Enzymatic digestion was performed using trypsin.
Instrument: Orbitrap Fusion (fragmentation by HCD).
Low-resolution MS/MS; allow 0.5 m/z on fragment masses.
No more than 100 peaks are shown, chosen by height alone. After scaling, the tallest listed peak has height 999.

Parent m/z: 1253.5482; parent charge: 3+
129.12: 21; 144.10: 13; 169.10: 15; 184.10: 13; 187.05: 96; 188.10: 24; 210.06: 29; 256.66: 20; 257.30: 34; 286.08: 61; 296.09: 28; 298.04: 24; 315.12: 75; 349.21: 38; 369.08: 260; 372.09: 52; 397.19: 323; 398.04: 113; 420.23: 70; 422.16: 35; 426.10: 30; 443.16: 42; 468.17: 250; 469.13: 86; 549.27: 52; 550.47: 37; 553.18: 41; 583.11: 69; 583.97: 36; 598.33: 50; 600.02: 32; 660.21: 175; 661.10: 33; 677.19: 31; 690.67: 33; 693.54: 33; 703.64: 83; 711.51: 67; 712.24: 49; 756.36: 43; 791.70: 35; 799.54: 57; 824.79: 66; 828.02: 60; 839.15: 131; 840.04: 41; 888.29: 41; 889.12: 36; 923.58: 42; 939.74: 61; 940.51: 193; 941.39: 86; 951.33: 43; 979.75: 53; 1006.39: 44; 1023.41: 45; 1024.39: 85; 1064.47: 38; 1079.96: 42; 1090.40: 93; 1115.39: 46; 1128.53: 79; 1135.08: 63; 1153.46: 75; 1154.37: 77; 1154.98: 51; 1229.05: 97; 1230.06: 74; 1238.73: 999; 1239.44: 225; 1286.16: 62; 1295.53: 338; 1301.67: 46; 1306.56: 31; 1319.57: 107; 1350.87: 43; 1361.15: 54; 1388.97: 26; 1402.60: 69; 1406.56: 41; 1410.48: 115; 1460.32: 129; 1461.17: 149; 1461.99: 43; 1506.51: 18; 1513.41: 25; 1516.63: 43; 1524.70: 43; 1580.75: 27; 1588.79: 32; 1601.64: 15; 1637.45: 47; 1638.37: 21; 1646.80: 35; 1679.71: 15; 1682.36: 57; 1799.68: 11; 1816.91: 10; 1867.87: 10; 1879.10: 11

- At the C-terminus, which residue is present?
  Residue: aspartate (D).

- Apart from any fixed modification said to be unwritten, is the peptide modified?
  Modified: yes (cyclisation to pyroglutamate on the N-terminus).

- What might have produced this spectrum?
  #1 [-17.0265]-QADVADQQTTELPAENGETENQSPASEEEKEAKSD [0.99]

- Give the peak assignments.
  {"349.21": "y3", "420.23": "y4", "549.27": "y5", "677.19": "y6", "1064.47": "y9", "1319.57": "y12", "1406.56": "y13", "703.64": "y13²⁺", "1090.40": "y20²⁺", "1238.73": "y23²⁺", "1410.48": "y26²⁺", "1524.70": "y28²⁺", "1588.79": "y29²⁺", "298.04": "b3", "397.19": "b4", "468.17": "b5", "583.11": "b6", "1580.75": "b15", "1516.63": "y14-H2O", "1023.41": "b10-H2O", "1153.46": "b11-NH3", "369.08": "a4", "660.21": "y6-NH3 or y12²⁺", "839.15": "b8 or b16-H2O²⁺", "1295.53": "y24²⁺ or b25-H2O²⁺", "398.04": "b4 M+1", "469.13": "b5 M+1"}

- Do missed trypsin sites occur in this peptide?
  2, namely after K30 and K33.